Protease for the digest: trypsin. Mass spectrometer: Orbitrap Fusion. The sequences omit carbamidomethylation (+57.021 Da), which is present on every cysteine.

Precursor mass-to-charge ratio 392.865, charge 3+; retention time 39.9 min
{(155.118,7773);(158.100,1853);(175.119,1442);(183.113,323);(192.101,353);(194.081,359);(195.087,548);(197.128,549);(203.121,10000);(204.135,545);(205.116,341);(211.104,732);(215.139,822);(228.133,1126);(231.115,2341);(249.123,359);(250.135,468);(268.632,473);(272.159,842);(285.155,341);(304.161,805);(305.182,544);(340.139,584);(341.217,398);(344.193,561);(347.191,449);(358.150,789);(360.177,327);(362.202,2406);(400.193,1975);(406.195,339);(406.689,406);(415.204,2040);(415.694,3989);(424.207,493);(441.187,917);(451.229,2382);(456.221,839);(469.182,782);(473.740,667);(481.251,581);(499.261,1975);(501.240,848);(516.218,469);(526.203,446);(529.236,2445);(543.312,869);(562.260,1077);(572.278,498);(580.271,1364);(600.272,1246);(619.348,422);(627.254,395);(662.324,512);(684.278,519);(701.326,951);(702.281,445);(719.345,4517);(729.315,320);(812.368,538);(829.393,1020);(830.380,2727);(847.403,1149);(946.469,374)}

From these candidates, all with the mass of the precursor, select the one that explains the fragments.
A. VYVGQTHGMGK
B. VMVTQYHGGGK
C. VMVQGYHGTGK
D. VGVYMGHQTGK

C, that is, VMVQGYHGTGK. Matched b and y ions: 2 for A, 6 for B, 13 for C and 2 for D.

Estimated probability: 99%
What each peak is: int. HG at 195.087, a2 at 203.121, y2 at 204.135, int. VQ at 228.133, b2 at 231.115, y5++ at 250.135, int. VQG at 285.155, y3 at 305.182, y4-H2O at 344.193, int. GYH at 358.150, y7++ at 360.177, y4 at 362.202, y8-H2O++ at 415.204, y8-NH3++ at 415.694, y8++ at 424.207, y9++ at 473.740, y5-H2O at 481.251, y5 at 499.261, y6 at 662.324, y7 at 719.345, y8-H2O at 829.393, y8-NH3 at 830.380, y8 at 847.403, y9 at 946.469
Probable co-eluting peptide: ARGDEAEFER, 3+, precursor 393.85. Ions: y1 at 175.119, y2 at 304.161, b4 at 400.193, y3 at 451.229, b5 at 529.236, y4 at 580.271, b6 at 600.272, b7 at 729.315